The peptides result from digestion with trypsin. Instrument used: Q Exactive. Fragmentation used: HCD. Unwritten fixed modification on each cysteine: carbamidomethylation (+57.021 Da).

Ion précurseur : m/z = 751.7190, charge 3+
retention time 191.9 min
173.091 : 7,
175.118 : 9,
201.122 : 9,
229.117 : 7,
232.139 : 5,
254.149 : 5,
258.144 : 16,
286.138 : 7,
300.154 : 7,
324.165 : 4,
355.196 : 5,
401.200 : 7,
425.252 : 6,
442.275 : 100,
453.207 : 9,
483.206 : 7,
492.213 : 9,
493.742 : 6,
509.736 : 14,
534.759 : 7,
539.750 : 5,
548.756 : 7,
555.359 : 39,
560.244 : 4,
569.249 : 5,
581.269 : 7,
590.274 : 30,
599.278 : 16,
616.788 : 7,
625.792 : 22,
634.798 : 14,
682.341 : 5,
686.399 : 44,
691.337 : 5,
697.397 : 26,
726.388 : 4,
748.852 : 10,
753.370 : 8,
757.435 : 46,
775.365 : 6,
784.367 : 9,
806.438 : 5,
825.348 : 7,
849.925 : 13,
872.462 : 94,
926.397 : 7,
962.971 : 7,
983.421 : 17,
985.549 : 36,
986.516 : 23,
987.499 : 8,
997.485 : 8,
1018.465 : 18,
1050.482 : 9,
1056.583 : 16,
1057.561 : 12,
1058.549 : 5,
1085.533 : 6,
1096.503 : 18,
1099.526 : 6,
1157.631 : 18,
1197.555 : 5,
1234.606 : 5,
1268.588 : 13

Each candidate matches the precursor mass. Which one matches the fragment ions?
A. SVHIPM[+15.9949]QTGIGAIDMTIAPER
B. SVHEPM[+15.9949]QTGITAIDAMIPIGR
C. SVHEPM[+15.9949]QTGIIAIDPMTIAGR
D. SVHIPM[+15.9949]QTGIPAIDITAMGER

B.

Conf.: fairly confident
Fragment matches:
* 442.28 = y4
* 872.46 = y8
* 757.44 = y7
* 686.40 = y6
* 555.36 = y5
* 985.55 = y9
* 590.27 = b11-H2O++
* 625.79 = b12-H2O++
* 1096.50 = b10
* 1157.63 = y11
* 983.42 = b9
* 599.28 = b11++
* 1056.58 = y10
* 634.80 = b12++
* 1268.59 = b12
* 748.85 = b14++
* 492.21 = b9++
* 175.12 = y1
* 453.21 = b4
* 201.12 = int(ID-CO)
* 784.37 = b15++
* 548.76 = b10++
* 483.21 = b9-H2O++
* 229.12 = int(ID)
* 300.15 = int(AID)
* 173.09 = int(TA)
* 401.20 = int(TAID)
* 825.35 = b7
* 926.40 = b8
* 425.25 = y4-NH3
* 775.37 = b15-H2O++
* 682.34 = b13-H2O++
* 232.14 = y2
* 539.75 = b10-H2O++
* 1197.56 = b11
* 691.34 = b13++
* 324.17 = b3